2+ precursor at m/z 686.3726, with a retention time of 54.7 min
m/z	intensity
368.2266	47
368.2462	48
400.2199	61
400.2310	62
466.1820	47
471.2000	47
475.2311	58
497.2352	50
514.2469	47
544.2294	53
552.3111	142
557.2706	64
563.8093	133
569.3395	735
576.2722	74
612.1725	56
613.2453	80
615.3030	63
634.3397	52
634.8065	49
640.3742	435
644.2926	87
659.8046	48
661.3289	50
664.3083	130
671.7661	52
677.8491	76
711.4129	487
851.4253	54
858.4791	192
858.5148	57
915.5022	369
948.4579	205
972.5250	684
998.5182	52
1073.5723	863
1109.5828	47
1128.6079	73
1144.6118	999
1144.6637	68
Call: NIATGGFAAPSPIR [0.99]
Modifications: none; Precursor mass error: -0.0 ppm; Intensity explained: 73%; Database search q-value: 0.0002; From protein: Cartilage acidic protein 1a (crtac1a, A0A8C9WXZ5); Residues: 333-346; Stretches of unproven order: N1-I2, P10-R14
Matched peaks:
- y3-NH3, 368.2266
- b4, 400.2199
- b6-NH3, 497.2352
- y5-NH3, 552.3111
- y5, 569.3395
- y6, 640.3742
- b7, 661.3289
- y7, 711.4129
- y8, 858.4791
- y9, 915.5022
- y10, 972.5250
- y11, 1073.5723
- y12, 1144.6118

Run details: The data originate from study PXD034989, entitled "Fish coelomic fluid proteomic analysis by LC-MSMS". The protease here was trypsin. These spectra were measured on timsTOF Pro.